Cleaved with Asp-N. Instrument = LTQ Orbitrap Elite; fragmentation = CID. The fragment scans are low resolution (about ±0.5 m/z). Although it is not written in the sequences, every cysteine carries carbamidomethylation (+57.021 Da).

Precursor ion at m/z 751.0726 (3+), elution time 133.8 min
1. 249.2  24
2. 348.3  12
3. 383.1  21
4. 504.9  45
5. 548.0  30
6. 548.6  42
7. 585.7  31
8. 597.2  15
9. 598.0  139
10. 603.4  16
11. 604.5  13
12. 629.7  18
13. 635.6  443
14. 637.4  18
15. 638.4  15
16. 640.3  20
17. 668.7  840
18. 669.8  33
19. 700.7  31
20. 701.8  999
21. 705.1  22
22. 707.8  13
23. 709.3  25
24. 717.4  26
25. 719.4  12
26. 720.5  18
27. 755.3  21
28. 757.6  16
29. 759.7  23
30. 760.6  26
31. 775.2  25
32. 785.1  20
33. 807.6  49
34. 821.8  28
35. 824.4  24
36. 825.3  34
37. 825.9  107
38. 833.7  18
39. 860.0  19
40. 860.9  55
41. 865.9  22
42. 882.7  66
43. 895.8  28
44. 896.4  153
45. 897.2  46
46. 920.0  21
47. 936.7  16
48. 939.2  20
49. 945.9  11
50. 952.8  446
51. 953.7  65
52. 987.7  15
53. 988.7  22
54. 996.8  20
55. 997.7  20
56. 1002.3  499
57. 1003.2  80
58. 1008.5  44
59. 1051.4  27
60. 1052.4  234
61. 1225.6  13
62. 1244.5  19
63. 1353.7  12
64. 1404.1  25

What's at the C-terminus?
Methionine (M)

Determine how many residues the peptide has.
21 residues long.

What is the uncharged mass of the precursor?
Applying (m/z − 1.00728) × 3 yields 2250.196 Da.

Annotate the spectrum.
- y2 +VM, 249.2
- b6, 668.7
- b8 +RA, 895.8
- b14^2, 759.7
- b15^2 +M, 825.3
- b16^2 +A, 860.9
- b17^2 +A, 896.4
- b18^2 +L, 952.8
- b19^2 +V, 1002.3
- y6-H2O, 585.7
- b7-NH3, 807.6
- b6+i, 669.8

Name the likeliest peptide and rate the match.
DPCVVPRAIPIVEAMAALVVM (high)

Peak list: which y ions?
y2.

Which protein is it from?
Chorismate synthase (SPCC1223.14, O74413), residues 355 to 375.

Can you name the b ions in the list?
b6, b8, b14, b15, b16, b17, b18 and b19.

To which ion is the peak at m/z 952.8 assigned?
Ion: b18^2. m/z: 952.8. Corresponds to the first 18 residues (DPCVVPRAIPIVEAMAAL), charge 2+.